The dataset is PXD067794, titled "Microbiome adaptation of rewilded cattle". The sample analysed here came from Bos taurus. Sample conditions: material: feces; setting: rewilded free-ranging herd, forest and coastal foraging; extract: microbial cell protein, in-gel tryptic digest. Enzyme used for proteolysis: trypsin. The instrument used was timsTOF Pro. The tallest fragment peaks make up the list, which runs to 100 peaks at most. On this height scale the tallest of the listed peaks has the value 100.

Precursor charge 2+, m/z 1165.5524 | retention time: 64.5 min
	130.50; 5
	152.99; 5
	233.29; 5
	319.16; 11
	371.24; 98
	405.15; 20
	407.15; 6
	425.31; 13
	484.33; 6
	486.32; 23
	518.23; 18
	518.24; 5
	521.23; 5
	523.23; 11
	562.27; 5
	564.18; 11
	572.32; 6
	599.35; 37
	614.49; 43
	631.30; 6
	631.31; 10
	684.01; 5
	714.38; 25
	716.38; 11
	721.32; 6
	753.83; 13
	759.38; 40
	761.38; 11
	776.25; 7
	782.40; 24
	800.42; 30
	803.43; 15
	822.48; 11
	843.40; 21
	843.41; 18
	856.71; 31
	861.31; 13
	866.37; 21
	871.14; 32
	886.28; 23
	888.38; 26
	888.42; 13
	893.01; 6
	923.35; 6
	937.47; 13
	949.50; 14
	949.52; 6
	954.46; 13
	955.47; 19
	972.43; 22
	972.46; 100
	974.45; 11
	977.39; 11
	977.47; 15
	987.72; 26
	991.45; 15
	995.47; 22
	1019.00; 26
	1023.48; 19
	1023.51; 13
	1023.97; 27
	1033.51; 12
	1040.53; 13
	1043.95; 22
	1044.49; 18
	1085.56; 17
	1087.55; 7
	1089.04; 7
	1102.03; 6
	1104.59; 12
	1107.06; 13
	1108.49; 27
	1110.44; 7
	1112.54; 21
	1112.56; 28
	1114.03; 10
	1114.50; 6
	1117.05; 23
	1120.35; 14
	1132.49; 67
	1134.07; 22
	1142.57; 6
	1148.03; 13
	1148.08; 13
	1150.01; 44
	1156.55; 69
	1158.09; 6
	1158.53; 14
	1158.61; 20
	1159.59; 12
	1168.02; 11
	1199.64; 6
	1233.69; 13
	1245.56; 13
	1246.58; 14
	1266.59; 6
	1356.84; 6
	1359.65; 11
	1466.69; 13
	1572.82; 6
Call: [+57.0215]-AM[+15.9949]ELLQEEDLIEEDDIPVR (leaning, 75%)
Precursor neutral mass: 2329.090 Da
Fragment annotation: 371.24 is y_3 | 405.15 is b_3 | 518.23 is b_4 | 599.35 is y_5 | 631.31 is b_5 | 714.38 is y_6 | 759.38 is b_6 | 843.41 is y_7 | 888.42 is b_7 | 954.46 is y_8-H2O | 972.46 is y_8 | 1019.00 is y_17-H2O++ | 1085.56 is y_9 | 1132.49 is b_9 | 1156.55 is precursor-H2O++ | 1245.56 is b_10